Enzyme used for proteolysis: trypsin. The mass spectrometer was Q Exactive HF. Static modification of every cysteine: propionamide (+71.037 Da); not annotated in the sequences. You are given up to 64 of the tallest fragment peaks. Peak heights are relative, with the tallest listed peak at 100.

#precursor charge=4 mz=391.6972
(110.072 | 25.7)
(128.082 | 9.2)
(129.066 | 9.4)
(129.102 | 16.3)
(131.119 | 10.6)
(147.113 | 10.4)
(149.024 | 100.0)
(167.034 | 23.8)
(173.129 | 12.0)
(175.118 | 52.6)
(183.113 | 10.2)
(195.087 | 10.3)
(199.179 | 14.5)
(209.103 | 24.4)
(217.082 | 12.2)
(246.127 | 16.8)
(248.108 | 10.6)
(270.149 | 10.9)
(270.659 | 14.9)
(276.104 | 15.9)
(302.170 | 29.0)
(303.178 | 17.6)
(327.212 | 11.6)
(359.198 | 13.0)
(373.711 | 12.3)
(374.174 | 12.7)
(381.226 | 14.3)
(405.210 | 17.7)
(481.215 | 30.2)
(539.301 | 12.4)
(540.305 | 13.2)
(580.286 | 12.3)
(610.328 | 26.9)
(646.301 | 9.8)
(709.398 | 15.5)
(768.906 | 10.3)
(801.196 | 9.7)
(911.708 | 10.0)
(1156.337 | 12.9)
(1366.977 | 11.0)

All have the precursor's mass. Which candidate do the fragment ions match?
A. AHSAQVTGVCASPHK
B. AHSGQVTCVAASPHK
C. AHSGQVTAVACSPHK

Select B (AHSGQVTCVAASPHK). Per candidate, the matched b and y ions number 5 for A, 9 for B and 5 for C.

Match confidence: 0.99
Assigned peaks: 110.072 = imm H | 129.102 = y1-H2O | 147.113 = y1 | 209.103 = b2 | 270.149 = y5(2+) | 381.226 = y3 | 481.215 = b5 | 539.301 = y5 | 580.286 = b6 | 610.328 = y6 | 709.398 = y7